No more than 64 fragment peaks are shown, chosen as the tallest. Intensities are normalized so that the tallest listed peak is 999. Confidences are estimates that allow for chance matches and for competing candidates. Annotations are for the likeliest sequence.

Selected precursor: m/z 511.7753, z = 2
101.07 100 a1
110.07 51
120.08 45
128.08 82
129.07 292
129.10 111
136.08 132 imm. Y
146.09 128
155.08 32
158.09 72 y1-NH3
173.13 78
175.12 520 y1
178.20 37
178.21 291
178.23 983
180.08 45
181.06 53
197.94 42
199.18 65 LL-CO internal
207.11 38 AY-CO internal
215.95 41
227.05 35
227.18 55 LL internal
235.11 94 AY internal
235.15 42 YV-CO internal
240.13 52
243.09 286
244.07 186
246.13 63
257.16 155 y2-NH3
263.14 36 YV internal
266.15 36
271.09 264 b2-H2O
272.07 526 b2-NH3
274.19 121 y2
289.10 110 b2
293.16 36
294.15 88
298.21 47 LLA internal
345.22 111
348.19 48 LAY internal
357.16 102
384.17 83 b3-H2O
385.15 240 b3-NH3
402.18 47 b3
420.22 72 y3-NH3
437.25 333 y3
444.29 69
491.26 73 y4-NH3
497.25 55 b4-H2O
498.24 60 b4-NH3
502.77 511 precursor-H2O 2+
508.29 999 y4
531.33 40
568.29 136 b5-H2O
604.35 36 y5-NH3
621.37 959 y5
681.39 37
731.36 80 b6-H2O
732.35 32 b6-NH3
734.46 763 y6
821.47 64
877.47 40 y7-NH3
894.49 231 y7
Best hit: QC[Carbamidomethyl]LLAYVR (confidence 99%)
Modified residues: carbamidomethylation on C2; Theoretical neutral mass: 1021.5379 Da; Precursor mass error: -1.8 ppm; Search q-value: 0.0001; Order not shown by the fragments: none

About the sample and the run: The sample analysed here came from Arabidopsis thaliana. Co-immunoprecipitation of epitope-tagged ASF1 from young inflorescences; urea digestion with Lys-C and trypsin; C18 desalting; 140 min nano-LC gradient on an in-house ReproSil C18 column; Orbitrap Fusion/Lumos MS/MS. For digestion, trypsin was used. Fragmentation method: HCD.